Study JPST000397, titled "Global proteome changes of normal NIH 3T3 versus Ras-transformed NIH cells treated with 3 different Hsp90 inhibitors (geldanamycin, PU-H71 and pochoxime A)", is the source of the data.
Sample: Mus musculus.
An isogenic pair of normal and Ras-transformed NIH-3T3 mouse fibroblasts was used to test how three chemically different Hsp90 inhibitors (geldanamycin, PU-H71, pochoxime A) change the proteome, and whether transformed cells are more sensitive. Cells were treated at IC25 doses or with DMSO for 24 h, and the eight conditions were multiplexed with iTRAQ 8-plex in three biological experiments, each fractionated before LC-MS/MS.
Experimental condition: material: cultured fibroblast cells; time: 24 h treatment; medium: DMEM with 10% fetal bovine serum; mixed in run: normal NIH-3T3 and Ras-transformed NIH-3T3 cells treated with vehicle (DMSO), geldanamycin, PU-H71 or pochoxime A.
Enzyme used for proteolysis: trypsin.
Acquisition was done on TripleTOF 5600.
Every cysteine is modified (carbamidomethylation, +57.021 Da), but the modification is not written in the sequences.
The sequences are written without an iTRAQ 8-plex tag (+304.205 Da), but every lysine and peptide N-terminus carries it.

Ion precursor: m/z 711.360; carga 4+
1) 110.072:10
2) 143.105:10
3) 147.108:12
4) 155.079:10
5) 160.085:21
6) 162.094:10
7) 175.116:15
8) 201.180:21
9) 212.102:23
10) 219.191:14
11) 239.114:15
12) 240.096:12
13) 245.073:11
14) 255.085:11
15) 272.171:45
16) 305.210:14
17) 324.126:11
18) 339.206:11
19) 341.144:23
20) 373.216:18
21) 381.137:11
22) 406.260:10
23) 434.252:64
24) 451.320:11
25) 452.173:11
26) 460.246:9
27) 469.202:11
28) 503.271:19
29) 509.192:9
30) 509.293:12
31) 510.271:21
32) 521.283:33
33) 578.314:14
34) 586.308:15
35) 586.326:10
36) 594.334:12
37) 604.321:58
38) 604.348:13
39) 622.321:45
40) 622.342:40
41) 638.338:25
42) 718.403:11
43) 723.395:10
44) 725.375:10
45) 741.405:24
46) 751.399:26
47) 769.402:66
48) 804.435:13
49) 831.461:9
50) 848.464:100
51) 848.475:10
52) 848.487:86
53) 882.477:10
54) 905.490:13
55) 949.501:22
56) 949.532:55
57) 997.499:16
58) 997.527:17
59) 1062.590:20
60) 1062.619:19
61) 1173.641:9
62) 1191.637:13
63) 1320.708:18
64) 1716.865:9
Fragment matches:
175.116: y1
272.171: y2
373.216: y3
510.271: y4
638.338: y5
848.475: y7
949.532: y8
1062.619: y9
1191.637: y10
1716.865: y15
434.252: b1
521.283: b2
622.342: b3
769.402: b4
882.477: b5
997.527: b6
831.461: y7-NH3
1173.641: y10-H2O
503.271: b2-H2O
604.321: b3-H2O
751.399: b4-H2O
406.260: a1
594.334: a3
741.405: a4
212.102: internal PN
239.114: internal HT
341.144: internal PNE
469.202: internal PNEQ
110.072: imm H
305.210: tag ion
Likeliest peptide: ESTFLDEGPNEQEITPLQHTPR - 0.99
Modified residues: only the fixed ones
Elemental formula: C116[13C]7H192N33[15N]O43
Calculated mass: 2841.4088 Da
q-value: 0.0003
Protein: Microtubule-associated protein 1A (Map1a, Q9QYR6)
Residues: 1698-1719
Species: Mus musculus
Measured neutral mass: 2841.411 Da